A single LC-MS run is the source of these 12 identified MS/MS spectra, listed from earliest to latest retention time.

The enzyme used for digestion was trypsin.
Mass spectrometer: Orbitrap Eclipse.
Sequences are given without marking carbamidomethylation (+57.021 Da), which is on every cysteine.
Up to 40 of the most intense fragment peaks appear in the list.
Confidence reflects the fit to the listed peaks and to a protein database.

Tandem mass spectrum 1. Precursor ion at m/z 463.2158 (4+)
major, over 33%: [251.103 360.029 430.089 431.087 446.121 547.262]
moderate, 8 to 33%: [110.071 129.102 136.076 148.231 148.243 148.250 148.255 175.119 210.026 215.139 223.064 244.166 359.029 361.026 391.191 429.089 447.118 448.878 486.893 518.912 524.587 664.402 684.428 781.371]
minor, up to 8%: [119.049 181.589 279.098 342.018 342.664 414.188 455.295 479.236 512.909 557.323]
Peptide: DYLNHNPTNPHWADR
P(correct): 0.99
Peak identities:
110.071,H immonium
136.076,Y immonium
175.119,y1
251.103,a2
279.098,b2
342.664,y5^2+
391.191,y6^2+
448.878,y11^3+
479.236,internal LNHN
486.893,y12^3+
524.587,y13^3+
547.262,y4
781.371,y6

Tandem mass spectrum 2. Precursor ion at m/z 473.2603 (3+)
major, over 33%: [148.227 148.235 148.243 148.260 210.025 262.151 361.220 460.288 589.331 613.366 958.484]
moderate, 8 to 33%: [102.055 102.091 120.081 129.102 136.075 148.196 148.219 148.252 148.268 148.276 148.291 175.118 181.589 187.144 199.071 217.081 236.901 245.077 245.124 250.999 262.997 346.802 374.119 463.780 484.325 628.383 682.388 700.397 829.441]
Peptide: LRITESEEVVSR
P(correct): 0.99
Peak identities:
102.055,E immonium
175.118,y1
199.071,internal ES-18
217.081,internal ES
245.124,y2-17
262.151,y2
361.220,y3
460.288,y4
484.325,b4
589.331,y5
613.366,b5
682.388,b6-18
700.397,b6
829.441,b7
958.484,b8

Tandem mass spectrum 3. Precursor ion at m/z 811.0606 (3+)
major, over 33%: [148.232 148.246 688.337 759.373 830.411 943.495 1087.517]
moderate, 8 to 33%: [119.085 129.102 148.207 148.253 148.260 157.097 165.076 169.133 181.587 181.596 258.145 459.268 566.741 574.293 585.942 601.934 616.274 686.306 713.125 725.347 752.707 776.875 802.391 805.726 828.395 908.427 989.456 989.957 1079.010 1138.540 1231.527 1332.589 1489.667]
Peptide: GVTPVYFDSHNDGVIAANDAVNR
P(correct): 0.99
Peak identities:
129.102,a2
157.097,b2
258.145,b3
459.268,y4
574.293,y5
686.306,b13-18^2+
688.337,y6
725.347,y20^3+
759.373,y7
776.875,y15^2+
828.395,b16-17^2+
830.411,y8
943.495,y9
989.456,y18^2+
989.957,y18^2+ isotope
1079.010,y20-17^2+
1087.517,y20^2+
1332.589,b12

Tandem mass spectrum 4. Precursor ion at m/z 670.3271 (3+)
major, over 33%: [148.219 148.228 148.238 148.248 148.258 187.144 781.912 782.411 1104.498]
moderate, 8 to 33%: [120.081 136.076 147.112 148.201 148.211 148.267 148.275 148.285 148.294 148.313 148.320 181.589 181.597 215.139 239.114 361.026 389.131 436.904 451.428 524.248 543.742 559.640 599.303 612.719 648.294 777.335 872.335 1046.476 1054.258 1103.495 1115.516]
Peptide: TIFGNM(ox)ILGPTAEEQTDR
P(correct): 0.90
Peak identities:
120.081,F immonium
187.144,a2
215.139,b2
543.742,y10-17^2+
648.294,y5
777.335,y6
1046.476,y9
1103.495,y10

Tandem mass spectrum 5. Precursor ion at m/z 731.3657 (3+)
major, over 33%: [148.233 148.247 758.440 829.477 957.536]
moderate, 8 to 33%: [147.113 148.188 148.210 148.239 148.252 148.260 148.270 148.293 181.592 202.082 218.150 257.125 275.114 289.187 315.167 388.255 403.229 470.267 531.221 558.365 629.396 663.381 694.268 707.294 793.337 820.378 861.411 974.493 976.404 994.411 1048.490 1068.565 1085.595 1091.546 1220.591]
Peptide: QDYDTAVSNLQQADAAVIAAK
P(correct): 0.98
Peak identities:
147.113,y1
218.150,y2
289.187,y3
315.167,internal SNL
470.267,y10-18^2+
694.268,b6
758.440,y8
793.337,b7
829.477,y9
957.536,y10
976.404,b9-18
994.411,b9
1068.565,y11-17
1085.595,y11

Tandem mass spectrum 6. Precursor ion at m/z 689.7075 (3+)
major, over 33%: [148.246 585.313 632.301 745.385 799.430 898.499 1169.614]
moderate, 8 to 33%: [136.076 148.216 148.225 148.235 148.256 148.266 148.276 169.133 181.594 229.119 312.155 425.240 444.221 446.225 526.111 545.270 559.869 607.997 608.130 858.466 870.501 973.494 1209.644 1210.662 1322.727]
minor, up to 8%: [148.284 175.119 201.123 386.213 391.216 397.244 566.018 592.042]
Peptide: RIEELTGVPVDIISTGPDR
P(correct): 0.99
Peak identities:
175.119,y1
201.123,internal IS
229.119,internal DI
312.155,internal PVD
391.216,b7-18^2+
425.240,internal PVDI
444.221,y4
545.270,y5
585.313,y11^2+
632.301,y6
745.385,y7
799.430,b7
858.466,y8
870.501,a8
898.499,b8
973.494,y9
1169.614,y11
1209.644,b11
1322.727,b12

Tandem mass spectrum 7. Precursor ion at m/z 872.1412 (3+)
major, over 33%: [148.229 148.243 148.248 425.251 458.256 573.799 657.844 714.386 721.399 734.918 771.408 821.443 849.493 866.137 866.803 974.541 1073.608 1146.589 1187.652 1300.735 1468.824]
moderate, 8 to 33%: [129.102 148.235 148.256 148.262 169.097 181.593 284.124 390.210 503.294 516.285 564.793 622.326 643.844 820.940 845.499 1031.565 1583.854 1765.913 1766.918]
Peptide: KFAIGSAREADPALNVETEIEILK
P(correct): 0.90
Peak identities:
129.102,y1-18
169.097,internal PA
284.124,internal ADP
516.285,b10^2+
564.793,b11-18^2+
573.799,b11^2+
622.326,b12^2+
657.844,b13^2+
714.386,b14^2+
734.918,y13^2+
771.408,b15^2+
820.940,b16^2+
821.443,b16^2+ isotope
845.499,y7
866.137,p-18^3+
974.541,y8
1031.565,b10
1073.608,y9
1146.589,b11
1187.652,y10
1300.735,y11
1468.824,y13
1583.854,y14
1765.913,y16-18
1766.918,y16-17

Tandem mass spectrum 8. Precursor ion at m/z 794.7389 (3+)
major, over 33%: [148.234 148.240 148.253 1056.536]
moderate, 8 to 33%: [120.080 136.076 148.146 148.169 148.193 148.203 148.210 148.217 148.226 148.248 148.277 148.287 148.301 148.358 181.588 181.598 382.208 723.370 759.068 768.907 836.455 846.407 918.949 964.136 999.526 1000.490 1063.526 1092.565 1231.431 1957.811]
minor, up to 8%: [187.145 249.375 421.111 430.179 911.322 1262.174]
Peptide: TINLM(ox)EQPGLNVGYLSFNVEK
P(correct): 0.90
Peak identities:
120.080,F immonium
136.076,Y immonium
187.145,a2
382.208,internal PGLN
723.370,y6
768.907,y14^2+
836.455,y7
846.407,b7
999.526,y8
1000.490,b9
1056.536,y9

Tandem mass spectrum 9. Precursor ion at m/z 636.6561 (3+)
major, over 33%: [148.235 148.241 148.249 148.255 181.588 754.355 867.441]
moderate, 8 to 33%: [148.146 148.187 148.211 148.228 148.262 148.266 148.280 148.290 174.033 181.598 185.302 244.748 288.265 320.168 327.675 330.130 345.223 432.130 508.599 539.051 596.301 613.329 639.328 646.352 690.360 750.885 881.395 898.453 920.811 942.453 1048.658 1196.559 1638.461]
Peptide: LTNANVVDDVIDFM(ox)LGR
P(correct): 0.90
Peak identities:
320.168,y5^2+
330.130,internal VDD
345.223,y3
596.301,b6-17
613.329,b6
639.328,y5
690.360,y6-64
754.355,y6
867.441,y7
942.453,b9
1196.559,y10

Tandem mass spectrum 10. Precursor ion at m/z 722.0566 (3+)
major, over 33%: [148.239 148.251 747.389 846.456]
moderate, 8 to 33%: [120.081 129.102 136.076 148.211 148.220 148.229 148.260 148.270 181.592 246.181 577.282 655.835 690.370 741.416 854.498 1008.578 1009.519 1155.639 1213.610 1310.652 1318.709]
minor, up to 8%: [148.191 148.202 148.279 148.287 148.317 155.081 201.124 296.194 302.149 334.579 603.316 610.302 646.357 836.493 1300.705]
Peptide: EKVGVLDIPGFYVGLTDDVK
P(correct): 0.99
Peak identities:
120.081,F immonium
129.102,y1-18
136.076,Y immonium
155.081,internal PG
246.181,y2
302.149,internal PGF
577.282,y5
655.835,y12^2+
690.370,y6
741.416,b7
747.389,y7
836.493,b8-18
846.456,y8
854.498,b8
1008.578,b10
1009.519,y9
1155.639,b11
1213.610,y11
1300.705,b12-18
1310.652,y12
1318.709,b12

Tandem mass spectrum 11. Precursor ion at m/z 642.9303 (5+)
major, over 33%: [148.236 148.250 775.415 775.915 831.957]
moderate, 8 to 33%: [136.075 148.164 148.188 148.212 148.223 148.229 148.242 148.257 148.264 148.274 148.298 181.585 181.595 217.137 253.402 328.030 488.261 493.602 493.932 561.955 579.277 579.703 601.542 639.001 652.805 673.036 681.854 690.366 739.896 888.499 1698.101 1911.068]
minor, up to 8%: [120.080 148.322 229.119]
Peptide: EATCKLYFYQMLLAVQYLHENGIIHR
P(correct): 0.90
Peak identities:
120.080,F immonium
136.075,Y immonium
488.261,y8^2+
493.602,y12^3+
493.932,y12^3+ isotope
652.805,b10^2+
681.854,y11-17^2+
690.366,y11^2+
739.896,y12^2+
775.415,y13^2+
775.915,y13^2+ isotope
831.957,y14^2+
888.499,y15^2+

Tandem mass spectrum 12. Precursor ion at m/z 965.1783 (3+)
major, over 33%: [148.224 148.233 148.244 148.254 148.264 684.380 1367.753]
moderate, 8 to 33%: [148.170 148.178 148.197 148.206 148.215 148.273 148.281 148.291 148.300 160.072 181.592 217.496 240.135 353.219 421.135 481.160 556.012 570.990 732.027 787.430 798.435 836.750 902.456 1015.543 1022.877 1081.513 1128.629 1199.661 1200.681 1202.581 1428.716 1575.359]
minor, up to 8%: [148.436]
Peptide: TQAIDGLVSANEIDVPAALIDGEVDVLR
P(correct): 0.90
Peak identities:
240.135,internal PAA
353.219,internal PAAL
684.380,y13^2+
787.430,y7
798.435,b8
902.456,y8
1015.543,y9
1128.629,y10
1199.661,y11
1367.753,y13